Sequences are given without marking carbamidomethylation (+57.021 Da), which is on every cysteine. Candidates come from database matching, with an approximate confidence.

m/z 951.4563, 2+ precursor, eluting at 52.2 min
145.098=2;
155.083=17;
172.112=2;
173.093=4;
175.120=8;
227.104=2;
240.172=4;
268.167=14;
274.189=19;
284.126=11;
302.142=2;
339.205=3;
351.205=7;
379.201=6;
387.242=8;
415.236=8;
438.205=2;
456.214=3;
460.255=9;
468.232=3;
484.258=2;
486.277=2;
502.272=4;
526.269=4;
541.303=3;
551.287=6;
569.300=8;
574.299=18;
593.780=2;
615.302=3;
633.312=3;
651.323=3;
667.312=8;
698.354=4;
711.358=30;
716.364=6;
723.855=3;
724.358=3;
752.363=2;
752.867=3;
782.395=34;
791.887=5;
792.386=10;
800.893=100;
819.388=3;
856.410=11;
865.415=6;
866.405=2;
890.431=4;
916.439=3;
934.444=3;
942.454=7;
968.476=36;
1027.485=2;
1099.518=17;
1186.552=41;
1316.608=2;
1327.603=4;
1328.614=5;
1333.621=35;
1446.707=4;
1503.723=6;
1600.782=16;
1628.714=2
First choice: ATEPGLFSMWAHNGEVR
Conf.: 0.99
Mods: none
Calculated mass: 1900.8890 Da
Matched intensity: 89%
Backbone bonds with an ion: 14 of 16
Species: Homo sapiens
Observed mass: 1900.898 Da
Order not fixed by the main ion series: A1-T2, G14-E15
Assignments:
145.098 a2
155.083 b2-H2O
173.093 b2
175.120 y1
227.104 internal EP
268.167 internal PGL
274.189 y2
284.126 b3-H2O
415.236 internal PGLF
438.205 b5-H2O
456.214 b5
460.255 y4
502.272 internal PGLFS
541.303 a6
551.287 b6-H2O
569.300 b6
574.299 y5
593.780 y10++
633.312 internal PGLFSM
667.312 y11++
698.354 b7-H2O
711.358 y6
716.364 b7
723.855 y12++
724.358 y12++ 13C
752.363 y13++
752.867 y13++ 13C
782.395 y7
791.887 y14-H2O++
792.386 y14-NH3++
800.893 y14++
856.410 y15-H2O++
865.415 y15++
934.444 b9
942.454 prec-H2O++
968.476 y8
1099.518 y9
1186.552 y10
1328.614 b12
1333.621 y11
1446.707 y12
1503.723 y13
1600.782 y14
1628.714 b15

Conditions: Organism: Homo sapiens. Cleaved with trypsin. The peptide ions were fragmented by HCD.